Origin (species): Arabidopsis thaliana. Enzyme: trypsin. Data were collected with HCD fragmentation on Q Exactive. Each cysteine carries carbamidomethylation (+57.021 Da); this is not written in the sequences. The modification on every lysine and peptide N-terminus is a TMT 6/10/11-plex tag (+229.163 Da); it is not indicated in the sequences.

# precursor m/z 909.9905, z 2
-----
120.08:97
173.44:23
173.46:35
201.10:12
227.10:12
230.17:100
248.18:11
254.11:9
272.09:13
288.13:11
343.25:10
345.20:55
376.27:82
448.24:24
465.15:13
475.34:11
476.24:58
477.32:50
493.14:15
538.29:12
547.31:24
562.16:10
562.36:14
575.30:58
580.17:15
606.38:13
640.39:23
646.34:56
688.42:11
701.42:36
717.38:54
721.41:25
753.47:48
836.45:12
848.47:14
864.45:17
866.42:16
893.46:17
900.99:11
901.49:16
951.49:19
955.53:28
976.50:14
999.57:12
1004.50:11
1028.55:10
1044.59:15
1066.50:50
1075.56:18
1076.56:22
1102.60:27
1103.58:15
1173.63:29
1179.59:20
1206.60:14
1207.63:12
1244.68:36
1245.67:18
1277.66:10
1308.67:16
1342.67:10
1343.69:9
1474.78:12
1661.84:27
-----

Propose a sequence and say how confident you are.
- DMVAAFSDLYTK - 0.99

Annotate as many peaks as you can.
230.17 is cleaved tag, 120.08 is imm(F), 376.27 is y1, 476.24 is b2, 575.30 is b3, 646.34 is b4, 345.20 is b1, 717.38 is b5, 477.32 is y2, 1066.50 is b8, 753.47 is y4, 1244.68 is y9, 1173.63 is y8, 955.53 is y6, 1102.60 is y7, 547.31 is a3, 448.24 is a2, 640.39 is y3, 1179.59 is b9, 951.49 is b7, 864.45 is b6, 901.49 is precursor-H2O 2+ M+1, 1474.78 is y11, 836.45 is a6, 900.99 is precursor-H2O 2+, 1342.67 is b10

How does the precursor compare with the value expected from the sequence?
The theoretical value, m/z 909.9892, yields a relative error of +1.4 ppm.

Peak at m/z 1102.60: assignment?
The ion at m/z 1102.60 is y7, corresponding to the last 7 residues (FSDLYTK), charge 1+.